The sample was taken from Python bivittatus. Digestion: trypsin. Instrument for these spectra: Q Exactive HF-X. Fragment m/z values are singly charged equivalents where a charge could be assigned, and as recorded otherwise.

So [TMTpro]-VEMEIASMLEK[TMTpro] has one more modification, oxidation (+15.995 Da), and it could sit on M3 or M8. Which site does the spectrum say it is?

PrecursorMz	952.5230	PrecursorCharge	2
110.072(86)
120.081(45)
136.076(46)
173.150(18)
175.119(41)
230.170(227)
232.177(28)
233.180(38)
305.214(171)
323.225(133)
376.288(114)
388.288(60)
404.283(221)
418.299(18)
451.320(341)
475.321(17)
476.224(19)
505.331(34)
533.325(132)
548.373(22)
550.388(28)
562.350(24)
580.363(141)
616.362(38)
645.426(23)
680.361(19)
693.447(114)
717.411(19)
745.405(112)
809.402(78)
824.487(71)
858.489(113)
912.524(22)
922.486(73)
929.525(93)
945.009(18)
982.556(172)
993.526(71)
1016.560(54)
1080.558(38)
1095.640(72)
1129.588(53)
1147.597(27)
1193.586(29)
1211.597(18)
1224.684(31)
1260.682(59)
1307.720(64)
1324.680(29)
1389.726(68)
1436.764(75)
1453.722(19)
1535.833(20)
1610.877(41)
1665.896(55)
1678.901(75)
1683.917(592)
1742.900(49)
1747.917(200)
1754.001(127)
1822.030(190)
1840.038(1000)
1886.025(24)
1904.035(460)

The modification is placed on M3, which gives [TMTpro]-VEM[Oxidation]EIASMLEK[TMTpro]. The ions b4 at 809.402, b5 at 922.486 and y6 at 982.556 fit M3 and not M8.

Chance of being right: 0.99
Fragment assignments: y1 (451.320), y2 (580.363), y3 (693.447), y4 (824.487), y6 (982.556), y7 (1095.640), y8 (1224.684), b1 (404.283), b2 (533.325), b3 (680.361), b4 (809.402), b5 (922.486), b6 (993.526), b7 (1080.558), b8 (1211.597), b9 (1324.680), b10 (1453.722), y2-18 (562.350), y9-64 (1307.720), y10-64 (1436.764), b3-64 (616.362), b4-64 (745.405), b5-64 (858.489), b6-64 (929.525), b7-64 (1016.560), b8-64 (1147.597), b8-18 (1193.586), b9-64 (1260.682), b10-64 (1389.726), a1 (376.288), a2 (505.331), prec (1904.035), tag ion (305.214)